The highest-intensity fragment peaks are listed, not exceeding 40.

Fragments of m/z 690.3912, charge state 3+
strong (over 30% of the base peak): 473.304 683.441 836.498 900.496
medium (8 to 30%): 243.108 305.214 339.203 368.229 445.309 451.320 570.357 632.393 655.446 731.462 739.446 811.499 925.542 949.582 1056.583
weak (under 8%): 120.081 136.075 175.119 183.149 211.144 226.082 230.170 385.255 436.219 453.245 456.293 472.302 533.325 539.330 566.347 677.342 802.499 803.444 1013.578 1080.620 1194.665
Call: [TMTpro]-PAPLQNMLPSLM[Oxidation]APLR
Confidence: 0.98
Other possibilities: none
Modified residues: a TMTpro tag on the N-terminus and oxidation on M12
Theoretical neutral mass: 2068.1498 Da
Precursor mass error: +1.0 ppm
Intensity explained: 85%
Backbone bonds with an ion: 11 of 15
Observed mass: 2068.152 Da
Residues the ladder does not order: P1-A2, S10-M12, P14-L15
Marked peaks:
175.12: y1
183.15: int PL-CO
211.14: int PL
243.11: int QN
305.21: whole tag
339.20: int PLQ
368.23: y3-NH3
385.26: y3
445.31: a2
453.25: int PLQN
456.29: y4
473.30: b2
539.33: y5-CH4SO
570.36: b3
655.45: a4
683.44: b4
739.45: y7-CH4SO
803.44: y7
811.50: b5
836.50: y8-CH4SO
900.50: y8
925.54: b6
949.58: y9-CH4SO
1013.58: y9
1056.58: b7
1080.62: y10-CH4SO
1194.67: y11-CH4SO

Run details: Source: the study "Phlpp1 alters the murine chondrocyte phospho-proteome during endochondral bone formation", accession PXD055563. Origin (species): Mus musculus. Experimental condition: material: chondrocytes; extract: total protein (unenriched); fraction: 07. Proteins were subjected to digestion with trypsin. Source instrument: Orbitrap Fusion Lumos.